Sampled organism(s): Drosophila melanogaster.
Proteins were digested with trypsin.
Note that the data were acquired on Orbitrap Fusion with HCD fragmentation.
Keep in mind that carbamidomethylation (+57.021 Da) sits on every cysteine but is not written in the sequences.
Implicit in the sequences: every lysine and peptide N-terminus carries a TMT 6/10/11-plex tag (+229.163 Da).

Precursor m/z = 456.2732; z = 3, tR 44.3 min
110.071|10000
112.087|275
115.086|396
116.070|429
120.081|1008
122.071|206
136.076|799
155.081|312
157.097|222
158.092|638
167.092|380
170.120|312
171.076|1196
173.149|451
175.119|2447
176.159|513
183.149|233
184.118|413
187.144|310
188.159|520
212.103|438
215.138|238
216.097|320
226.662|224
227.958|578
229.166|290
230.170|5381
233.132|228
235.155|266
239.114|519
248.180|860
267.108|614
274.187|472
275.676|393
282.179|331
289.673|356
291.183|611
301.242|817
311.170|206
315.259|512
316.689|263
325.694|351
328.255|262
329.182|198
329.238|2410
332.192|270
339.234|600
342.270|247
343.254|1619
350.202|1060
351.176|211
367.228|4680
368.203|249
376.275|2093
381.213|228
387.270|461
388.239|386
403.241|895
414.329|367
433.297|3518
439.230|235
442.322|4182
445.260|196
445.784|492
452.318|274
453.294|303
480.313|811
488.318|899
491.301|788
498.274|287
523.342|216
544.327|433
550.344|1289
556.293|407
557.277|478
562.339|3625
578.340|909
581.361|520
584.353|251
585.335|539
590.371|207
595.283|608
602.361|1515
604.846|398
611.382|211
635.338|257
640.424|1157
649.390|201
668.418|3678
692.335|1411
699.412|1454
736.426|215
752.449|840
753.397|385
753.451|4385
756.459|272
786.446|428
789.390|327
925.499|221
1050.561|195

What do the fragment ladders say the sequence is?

The uncharged mass of the precursor at m/z 456.2732 (3+) is 1365.798 Da.

Starting from water plus a proton (19.018), the y series reads from the C-terminus:
y1 175.119: +156.101 = R
y2 274.187: +99.068 = V
y3 387.270: +113.083 = L/I
y4 488.318: +101.048 = T
y5 602.361: +114.043 = N
y6 699.412: +97.051 = P
y7 786.446: +87.034 = S
Whole peptide (MH+) minus the last y ion: 580.36 = a stretch that the mass alone does not identify

Take a proton (1.007) as the start and read the b series from the N-terminus:
b1 367.228: +366.221 = H with the terminal +229.16
b2 480.313: +113.085 = L/I
b3 581.361: +101.048 = T

Peptide matched to the spectrum: HITSPNTIVR, computed mass 1365.793 Da. These steps cannot tell L from I.

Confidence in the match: 99%
Labelled peaks: 110.071 immonium H | 230.170 whole tag | 367.228 b1 | 175.119 y1 | 602.361 y5 | 699.412 y6 | 488.318 y4 | 480.313 b2 | 158.092 y1-NH3 | 291.183 b3 2+ | 339.234 a1 | 585.335 y5-NH3 | 581.361 b3 | 274.187 y2 | 387.270 y3 | 786.446 y7 | 184.118 b1 2+ | 325.694 b4-H2O 2+ | 282.179 b3-H2O 2+ | 112.087 immonium R-NH3 | 452.318 a2 | 584.353 y5-H2O | 311.170 NTI-H2O internal | 329.182 NTI internal